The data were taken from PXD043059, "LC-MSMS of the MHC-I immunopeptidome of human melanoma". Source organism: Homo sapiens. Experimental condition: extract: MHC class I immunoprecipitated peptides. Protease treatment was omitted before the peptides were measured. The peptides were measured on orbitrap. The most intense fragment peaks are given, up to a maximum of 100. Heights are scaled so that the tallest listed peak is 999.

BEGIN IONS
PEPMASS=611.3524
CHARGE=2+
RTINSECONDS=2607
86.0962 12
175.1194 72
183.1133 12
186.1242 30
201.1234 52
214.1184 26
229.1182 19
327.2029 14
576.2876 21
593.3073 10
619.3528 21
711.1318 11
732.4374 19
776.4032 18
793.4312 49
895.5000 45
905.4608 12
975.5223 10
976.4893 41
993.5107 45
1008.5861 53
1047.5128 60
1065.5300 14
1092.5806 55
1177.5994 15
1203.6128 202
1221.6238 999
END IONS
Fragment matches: 175.1194 y1 +R; 619.3528 y5; 732.4374 y6 +I; 895.5000 y7 +Y; 1008.5861 y8 +L; 214.1184 b2 +NV; 327.2029 b3 +L; 186.1242 a2; 86.0962 imm(L/I)
Proposed peptide: NVLYISTQKR
Conf.: very strong
PTMs: none
Chemical formula: C54H92N16O16
Mass error: +2.1 ppm
Matched intensity: 15%
Bond coverage: 5 of 9
Species: Homo sapiens
Neutral mass: 1220.690 Da
Stretches of unproven order: N1-V2, S6-K9
Likely also present: EVAETVFRDR/2 at m/z 611.32, with 229.1182 b2; 793.4312 y6; 993.5107 y8; 1047.5128 b9; 1092.5806 y9